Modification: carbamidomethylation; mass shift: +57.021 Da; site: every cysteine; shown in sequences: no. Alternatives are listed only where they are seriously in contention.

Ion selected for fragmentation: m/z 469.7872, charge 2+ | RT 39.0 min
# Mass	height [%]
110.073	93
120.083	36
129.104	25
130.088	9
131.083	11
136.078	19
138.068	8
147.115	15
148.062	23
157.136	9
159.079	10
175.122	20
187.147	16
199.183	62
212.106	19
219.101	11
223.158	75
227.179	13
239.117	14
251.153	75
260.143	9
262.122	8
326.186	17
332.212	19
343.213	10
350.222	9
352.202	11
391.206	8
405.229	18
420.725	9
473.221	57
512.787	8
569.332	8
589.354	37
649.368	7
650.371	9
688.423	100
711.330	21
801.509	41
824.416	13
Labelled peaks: 175.122 [y1+], 343.213 [y3+], 589.354 [y5+], 688.423 [y6+], 801.509 [y7+], 251.153 [b2+], 350.222 [b3+], 326.186 [y3-NH3+], 332.212 [b3-H2O+], 223.158 [a2+], 110.073 [Imm-H], 120.083 [Imm-F]
Ranked matches: {"HLVFVPAR": "high"}
Chemical formula: C45H71N13O9
Error: +10.7 ppm
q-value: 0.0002
Source protein: Sugar-binding domain-containing protein (RAK27_08495, A0AAW9JPX4)
Position in protein: 170-177
Neutral mass: 937.560 Da

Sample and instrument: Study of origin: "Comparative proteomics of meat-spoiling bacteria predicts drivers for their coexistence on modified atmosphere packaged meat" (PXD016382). Digestion: trypsin. Mass spectrometer Q Exactive HF-X, fragmentation HCD.